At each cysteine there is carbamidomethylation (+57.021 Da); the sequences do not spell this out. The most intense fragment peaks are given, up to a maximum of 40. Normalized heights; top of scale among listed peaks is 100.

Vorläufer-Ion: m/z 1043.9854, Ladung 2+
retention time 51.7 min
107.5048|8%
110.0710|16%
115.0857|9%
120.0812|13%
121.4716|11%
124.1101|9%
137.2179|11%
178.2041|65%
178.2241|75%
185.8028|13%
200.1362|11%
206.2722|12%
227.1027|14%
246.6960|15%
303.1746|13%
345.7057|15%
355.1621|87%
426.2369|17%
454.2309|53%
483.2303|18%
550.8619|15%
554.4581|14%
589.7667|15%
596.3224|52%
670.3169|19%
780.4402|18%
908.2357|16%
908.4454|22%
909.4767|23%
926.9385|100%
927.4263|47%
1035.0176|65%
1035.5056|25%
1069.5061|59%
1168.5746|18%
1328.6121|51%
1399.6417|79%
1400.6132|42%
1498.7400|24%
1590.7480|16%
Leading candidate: FSPEQVACVCEALLQAGHA
Certainty: almost certain
Elemental formula: C89H139N25O29S2
Monoisotopic mass: 2085.9612 Da
Mass error: -2.4 ppm
Matched intensity: 55%
Fragment annotation: 926.9385 y17²⁺; 355.1621 PEQ internal; 1399.6417 y13; 1069.5061 y10; 454.2309 PEQV internal; 596.3224 y6; 1328.6121 y12; 927.4263 y17²⁺ isotope; 909.4767 y9; 670.3169 b6-H2O; 780.4402 y8; 1168.5746 y11; 483.2303 y5; 110.0710 imm(H); 227.1027 PE internal; 120.0812 imm(F)

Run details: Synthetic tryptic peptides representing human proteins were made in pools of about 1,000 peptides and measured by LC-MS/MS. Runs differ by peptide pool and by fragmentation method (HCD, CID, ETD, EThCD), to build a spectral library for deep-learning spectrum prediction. Sample conditions: run type: standard; material: synthetic tryptic peptide pool. Spectra were acquired by HCD fragmentation; the instrument was Orbitrap Fusion ETD. Origin: chemical peptide synthesis.